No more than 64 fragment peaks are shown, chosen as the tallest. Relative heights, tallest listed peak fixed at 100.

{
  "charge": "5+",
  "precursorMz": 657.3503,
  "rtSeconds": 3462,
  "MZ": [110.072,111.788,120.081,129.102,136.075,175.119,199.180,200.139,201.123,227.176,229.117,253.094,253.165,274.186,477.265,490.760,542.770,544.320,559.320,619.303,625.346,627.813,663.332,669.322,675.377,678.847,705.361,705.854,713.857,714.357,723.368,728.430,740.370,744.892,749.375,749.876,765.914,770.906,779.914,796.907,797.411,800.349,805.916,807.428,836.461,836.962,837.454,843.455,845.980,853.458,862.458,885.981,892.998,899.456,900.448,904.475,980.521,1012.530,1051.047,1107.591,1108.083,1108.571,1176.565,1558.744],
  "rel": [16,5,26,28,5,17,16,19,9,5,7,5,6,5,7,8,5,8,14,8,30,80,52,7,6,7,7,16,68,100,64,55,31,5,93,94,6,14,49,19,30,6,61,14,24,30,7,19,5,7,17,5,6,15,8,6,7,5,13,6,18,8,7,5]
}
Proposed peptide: LRKLDEQQEFSAIILATAGLQRMGWHNR via the M+1 peak
Probability: 90%
Intensity explained: 72%; Bonds covered: 11 of 27; Organism: Homo sapiens; Residues the ladder does not order: L1-A12, G19-L20, Q21-R22, G24-N27
Assignments: imm H 110.07 | imm F 120.08 | y1 175.12 | int(II-CO) 199.18 | int(LD-CO) 201.12 | int(II) 227.18 | int(LD) 229.12 | b2-NH3 253.17 | y8(2+) 542.77 | y10-NH3(2+) 619.30 | y10(2+) 627.81 | y11(2+) 663.33 | y5 669.32 | b11-H2O(2+) 678.85 | y12(2+) 713.86 | b12-H2O(2+) 714.36 | b12(2+) 723.37 | y13-H2O(2+) 740.37 | y13(2+) 749.38 | y13(2+)+i 749.88 | b13-H2O(2+) 770.91 | b13(2+) 779.91 | y14-H2O(2+) 796.91 | y14-NH3(2+) 797.41 | y6 800.35 | y14(2+) 805.92 | b14(2+) 836.46 | b14(2+)+i 836.96 | y15-H2O(2+) 853.46 | y15(2+) 862.46 | b15(2+) 893.00

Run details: The analysed material came from Homo sapiens. The peptides come from proteins digested with trypsin. How were the ions fragmented? By HCD.